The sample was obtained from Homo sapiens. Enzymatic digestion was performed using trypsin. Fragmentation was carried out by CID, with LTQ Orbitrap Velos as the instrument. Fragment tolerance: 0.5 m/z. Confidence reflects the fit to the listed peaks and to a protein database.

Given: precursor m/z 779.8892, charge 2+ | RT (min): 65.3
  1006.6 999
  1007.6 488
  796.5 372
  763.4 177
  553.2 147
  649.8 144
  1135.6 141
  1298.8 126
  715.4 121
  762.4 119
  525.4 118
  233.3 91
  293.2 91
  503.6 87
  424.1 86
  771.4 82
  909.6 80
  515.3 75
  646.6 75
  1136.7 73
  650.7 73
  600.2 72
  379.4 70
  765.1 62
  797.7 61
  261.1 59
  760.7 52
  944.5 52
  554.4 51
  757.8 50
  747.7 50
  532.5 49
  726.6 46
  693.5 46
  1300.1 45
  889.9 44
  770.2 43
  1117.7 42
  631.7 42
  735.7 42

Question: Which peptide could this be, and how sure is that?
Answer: FLYEPLPVESHLD
ID confidence: 99%

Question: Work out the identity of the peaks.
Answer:
- y(9), 1006.6
- y(9) M+1, 1007.6
- y(7), 796.5
- b(6), 763.4
- b(4), 553.2
- y(11)^2+, 649.8
- y(10), 1135.6
- y(11), 1298.8
- a(4), 525.4
- a(2), 233.3
- b(3), 424.1
- y(8), 909.6
- y(10) M+1, 1136.7
- y(5), 600.2
- y(7) M+1, 797.7
- b(2), 261.1
- b(4) M+1, 554.4
- y(10)-H2O, 1117.7